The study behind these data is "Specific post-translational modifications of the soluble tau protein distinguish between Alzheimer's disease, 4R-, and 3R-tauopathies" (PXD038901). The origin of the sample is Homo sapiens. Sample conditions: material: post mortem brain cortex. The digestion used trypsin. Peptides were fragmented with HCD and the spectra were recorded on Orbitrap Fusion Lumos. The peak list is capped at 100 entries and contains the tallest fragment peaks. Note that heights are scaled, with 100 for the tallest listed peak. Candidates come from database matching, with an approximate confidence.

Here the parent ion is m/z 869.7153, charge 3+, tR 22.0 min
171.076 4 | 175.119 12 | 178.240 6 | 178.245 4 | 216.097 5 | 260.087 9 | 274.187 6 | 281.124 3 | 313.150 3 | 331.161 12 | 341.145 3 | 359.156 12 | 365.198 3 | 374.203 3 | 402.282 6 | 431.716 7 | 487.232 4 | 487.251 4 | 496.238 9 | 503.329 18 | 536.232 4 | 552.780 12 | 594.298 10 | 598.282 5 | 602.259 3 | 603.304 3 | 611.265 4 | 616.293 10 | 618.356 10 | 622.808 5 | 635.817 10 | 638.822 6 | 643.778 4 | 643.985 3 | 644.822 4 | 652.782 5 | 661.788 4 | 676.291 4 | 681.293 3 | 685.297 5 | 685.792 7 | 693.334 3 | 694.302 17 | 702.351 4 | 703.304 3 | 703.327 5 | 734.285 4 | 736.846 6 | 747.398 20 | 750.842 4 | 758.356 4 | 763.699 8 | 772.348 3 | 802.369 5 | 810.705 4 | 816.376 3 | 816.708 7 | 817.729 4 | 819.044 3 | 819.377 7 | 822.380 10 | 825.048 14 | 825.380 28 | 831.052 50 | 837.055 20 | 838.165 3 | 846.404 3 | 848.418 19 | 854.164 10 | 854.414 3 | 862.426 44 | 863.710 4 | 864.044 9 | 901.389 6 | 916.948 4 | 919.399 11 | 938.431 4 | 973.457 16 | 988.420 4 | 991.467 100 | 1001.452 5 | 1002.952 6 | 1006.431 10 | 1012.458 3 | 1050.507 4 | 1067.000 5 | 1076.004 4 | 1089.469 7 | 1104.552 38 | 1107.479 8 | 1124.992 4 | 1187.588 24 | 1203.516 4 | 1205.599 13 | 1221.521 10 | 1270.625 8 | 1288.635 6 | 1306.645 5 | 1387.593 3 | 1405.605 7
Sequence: SDGVKESSESTNT[Phospho]TIEDEDTKVR
Assignment confidence: 60%
Also possible: SDGVKESSESTNTT[Phospho]IEDEDTKVR (20%); SDGVKESSEST[Phospho]NTTIEDEDTKVR (10%); SDGVKESSES[Phospho]TNTTIEDEDTKVR (5%)
Protein: Calcium/calmodulin-dependent protein kinase type II subunit alpha (CAMK2A, Q9UQM7)
Protein positions: 324-346
Observed mass: 2606.124 Da
Peak assignments (best match):
m/z 175.12: y1
m/z 216.10: int TN
m/z 260.09: b3
m/z 274.19: y2
m/z 331.16: a4
m/z 341.15: b4-H2O
m/z 359.16: b4
m/z 365.20: y6-H2O^2
m/z 374.20: y6^2
m/z 402.28: y3
m/z 431.72: y7^2
m/z 487.23: y8-H2O^2
m/z 487.25: b5
m/z 496.24: y8^2
m/z 503.33: y4
m/z 552.78: y9^2
m/z 594.30: y10-H2O^2
m/z 598.28: b6-H2O
m/z 602.26: b12-H2O^2
m/z 603.30: y10^2
m/z 611.27: b12^2
m/z 616.29: b6
m/z 618.36: y5
m/z 644.82: y11-H3PO4^2
m/z 652.78: b13-H3PO4^2
m/z 685.30: y11-NH3^2
m/z 685.79: y11-NH3^2 iso1
m/z 703.30: b14-H3PO4^2
m/z 703.33: b7
m/z 747.40: y6
m/z 772.35: b8-H2O
m/z 837.06: precursor-H3PO4^3
m/z 862.43: y7
m/z 863.71: precursor-H2O^3
m/z 864.04: precursor-NH3^3
m/z 901.39: b9-H2O
m/z 919.40: b9
m/z 973.46: y8-H2O
m/z 988.42: b10-H2O
m/z 991.47: y8
m/z 1006.43: b10
m/z 1076.00: y19-H3PO4^2
m/z 1089.47: b11-H2O
m/z 1104.55: y9
m/z 1107.48: b11
m/z 1124.99: y19^2
m/z 1187.59: y10-H2O
m/z 1203.52: b12-H2O
m/z 1205.60: y10
m/z 1221.52: b12
m/z 1288.64: y11-H3PO4
m/z 1405.61: b14-H3PO4